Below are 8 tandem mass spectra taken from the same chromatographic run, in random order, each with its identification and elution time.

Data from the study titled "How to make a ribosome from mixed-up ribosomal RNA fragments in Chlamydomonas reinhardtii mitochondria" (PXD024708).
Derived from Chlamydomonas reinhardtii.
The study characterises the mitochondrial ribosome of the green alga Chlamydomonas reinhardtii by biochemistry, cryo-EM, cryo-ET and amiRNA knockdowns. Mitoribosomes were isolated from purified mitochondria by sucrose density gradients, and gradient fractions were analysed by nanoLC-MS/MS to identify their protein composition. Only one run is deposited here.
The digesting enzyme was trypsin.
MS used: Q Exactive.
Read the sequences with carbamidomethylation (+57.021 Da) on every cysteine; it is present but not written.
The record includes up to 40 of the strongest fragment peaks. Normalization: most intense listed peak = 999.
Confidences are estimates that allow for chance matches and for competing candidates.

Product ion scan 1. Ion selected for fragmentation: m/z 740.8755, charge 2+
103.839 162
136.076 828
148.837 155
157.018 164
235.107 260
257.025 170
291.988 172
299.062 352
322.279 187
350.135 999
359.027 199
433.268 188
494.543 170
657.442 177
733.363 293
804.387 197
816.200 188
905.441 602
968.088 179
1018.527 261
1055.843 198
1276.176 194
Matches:
#1 YADLLTAWETAAR	99%
Fragment assignments:
Y immonium	136.076
b2	235.107
b3	350.135
y6	733.363
y7	804.387
y8	905.441
y9	1018.527
RT: 133.4 min

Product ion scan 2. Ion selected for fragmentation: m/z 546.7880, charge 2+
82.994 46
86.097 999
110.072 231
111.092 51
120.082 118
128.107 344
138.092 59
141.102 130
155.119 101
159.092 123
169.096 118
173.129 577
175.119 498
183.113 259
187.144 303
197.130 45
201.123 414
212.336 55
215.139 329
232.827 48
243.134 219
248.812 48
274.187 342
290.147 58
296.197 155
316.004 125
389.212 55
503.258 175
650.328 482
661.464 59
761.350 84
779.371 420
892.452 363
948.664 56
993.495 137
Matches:
#1 VTLEFNVDR	99%
Fragment assignments:
L/I immonium	86.097
F immonium	120.082
a2	173.129
y1	175.119
b2-H2O	183.113
internal TL-CO	187.144
internal TL-H2O	197.130
b2	201.123
internal TL	215.139
internal LE	243.134
y2	290.147
b3-H2O	296.197
y3	389.212
y4	503.258
y5	650.328
y6-H2O	761.350
y6	779.371
y7	892.452
y8	993.495
RT: 89.1 min

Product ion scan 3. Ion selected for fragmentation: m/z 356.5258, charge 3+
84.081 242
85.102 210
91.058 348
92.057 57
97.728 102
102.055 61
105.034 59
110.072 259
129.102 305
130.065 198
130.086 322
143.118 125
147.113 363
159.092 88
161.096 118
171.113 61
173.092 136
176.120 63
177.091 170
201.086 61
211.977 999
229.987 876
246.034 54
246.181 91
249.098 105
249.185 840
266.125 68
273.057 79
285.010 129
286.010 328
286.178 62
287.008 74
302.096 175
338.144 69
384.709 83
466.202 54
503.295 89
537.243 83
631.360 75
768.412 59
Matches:
#1 VAEHQAWVK	99%
Fragment assignments:
K-NH3 immonium	84.081
E immonium	102.055
H immonium	110.072
y1-H2O	129.102
y1-NH3	130.086
a2	143.118
y1	147.113
W immonium	159.092
b2	171.113
y2	246.181
internal AEH	338.144
y6++	384.709
internal AEHQ	466.202
y4	503.295
y5	631.360
y6	768.412
RT: 34.2 min

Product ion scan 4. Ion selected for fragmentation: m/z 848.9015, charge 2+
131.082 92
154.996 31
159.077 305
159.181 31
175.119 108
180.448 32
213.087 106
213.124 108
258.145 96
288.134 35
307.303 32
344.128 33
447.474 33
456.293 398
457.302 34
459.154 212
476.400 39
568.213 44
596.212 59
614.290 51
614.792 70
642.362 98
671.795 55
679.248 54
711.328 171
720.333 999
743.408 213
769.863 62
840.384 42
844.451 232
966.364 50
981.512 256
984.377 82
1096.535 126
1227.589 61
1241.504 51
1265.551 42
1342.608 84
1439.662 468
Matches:
#1 SAVPDMDHTTGEPALR	99%
Fragment assignments:
a2	131.082
b2	159.077
y1	175.119
internal PD	213.087
b3	258.145
internal PDM	344.128
y4	456.293
internal PDMD	459.154
internal PDMDH	596.212
y11++	614.290
y11++ iso1	614.792
y6	642.362
y13-H2O++	711.328
y13++	720.333
y7	743.408
y14++	769.863
p-NH3++	840.384
y8	844.451
y9	981.512
y10	1096.535
y11	1227.589
b12	1241.504
y12	1342.608
y13	1439.662
RT: 69.9 min

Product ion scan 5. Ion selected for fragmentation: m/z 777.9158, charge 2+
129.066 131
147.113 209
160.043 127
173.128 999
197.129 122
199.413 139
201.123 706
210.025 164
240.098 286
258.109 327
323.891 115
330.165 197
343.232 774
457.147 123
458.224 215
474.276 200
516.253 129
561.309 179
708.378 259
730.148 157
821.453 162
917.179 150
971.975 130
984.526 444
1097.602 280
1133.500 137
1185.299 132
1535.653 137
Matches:
#1 SLEQIYLFSMPVK	99%
Fragment assignments:
y1	147.113
a2	173.128
internal PV	197.129
b2	201.123
internal EQ-H2O	240.098
internal EQ	258.109
b3	330.165
y3	343.232
b4	458.224
y4	474.276
y5	561.309
y6	708.378
y7	821.453
y8	984.526
y9	1097.602
RT: 133.0 min

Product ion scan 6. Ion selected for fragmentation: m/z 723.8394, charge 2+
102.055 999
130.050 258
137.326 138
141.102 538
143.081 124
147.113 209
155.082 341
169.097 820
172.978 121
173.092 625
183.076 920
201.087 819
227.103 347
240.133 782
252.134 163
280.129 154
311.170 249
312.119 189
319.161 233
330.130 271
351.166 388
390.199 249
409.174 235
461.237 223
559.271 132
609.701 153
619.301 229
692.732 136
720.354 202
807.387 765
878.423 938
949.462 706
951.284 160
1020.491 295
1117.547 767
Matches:
#1 EAEPAAASTSAAAGDK	99%
Fragment assignments:
a1	102.055
internal PA-CO	141.102
internal AA	143.081
y1	147.113
internal PA	169.097
a2	173.092
b2-H2O	183.076
b2	201.087
internal EP	227.103
internal PAA	240.133
internal PAAA	311.170
b3-H2O	312.119
y3	319.161
b3	330.130
y4	390.199
b4-H2O	409.174
y5	461.237
y13++	559.271
y7	619.301
y8	720.354
y9	807.387
y10	878.423
y11	949.462
y12	1020.491
y13	1117.547
RT: 34.7 min

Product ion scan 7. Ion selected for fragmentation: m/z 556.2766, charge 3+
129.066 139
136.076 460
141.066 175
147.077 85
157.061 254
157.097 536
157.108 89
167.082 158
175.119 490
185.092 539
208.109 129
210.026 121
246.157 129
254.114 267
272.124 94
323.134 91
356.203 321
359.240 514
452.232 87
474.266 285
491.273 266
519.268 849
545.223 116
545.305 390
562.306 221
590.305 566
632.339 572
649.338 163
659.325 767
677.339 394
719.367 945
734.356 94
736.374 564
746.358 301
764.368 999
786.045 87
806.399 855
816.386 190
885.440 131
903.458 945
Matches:
#1 RGAAYASSPSSSADLAR	99%
Fragment assignments:
internal GA	129.066
Y immonium	136.076
internal SP-CO	157.097
y1-H2O	157.108
internal SP-H2O	167.082
y1	175.119
internal SP	185.092
y2	246.157
internal SSP-H2O	254.114
internal SSP	272.124
b4	356.203
y3	359.240
y9++	452.232
y4	474.266
a5	491.273
b5	519.268
internal PSSSAD	545.223
y5	545.305
b6	590.305
y6	632.339
a7	649.338
b7-H2O	659.325
b7	677.339
y7	719.367
a8	736.374
b8-H2O	746.358
b8	764.368
y8	806.399
y9-H2O	885.440
y9	903.458
RT: 49.6 min

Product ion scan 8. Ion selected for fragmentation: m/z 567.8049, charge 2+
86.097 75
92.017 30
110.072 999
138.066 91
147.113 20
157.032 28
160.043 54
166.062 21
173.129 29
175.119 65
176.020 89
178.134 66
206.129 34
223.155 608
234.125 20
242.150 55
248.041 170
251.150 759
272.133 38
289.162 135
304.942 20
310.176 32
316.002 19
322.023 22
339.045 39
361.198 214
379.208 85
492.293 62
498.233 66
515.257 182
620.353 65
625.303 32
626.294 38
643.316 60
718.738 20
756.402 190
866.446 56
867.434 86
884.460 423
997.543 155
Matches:
#1 HLQLQPENR	99%
Fragment assignments:
L/I immonium	86.097
H immonium	110.072
y1	175.119
a2	223.155
internal LQ	242.150
b2	251.150
y2-NH3	272.133
y2	289.162
b3-H2O	361.198
b3	379.208
b4	492.293
y4-NH3	498.233
y4	515.257
b5	620.353
y5-H2O	625.303
y5-NH3	626.294
y5	643.316
y6	756.402
y7-H2O	866.446
y7-NH3	867.434
y7	884.460
y8	997.543
RT: 38.9 min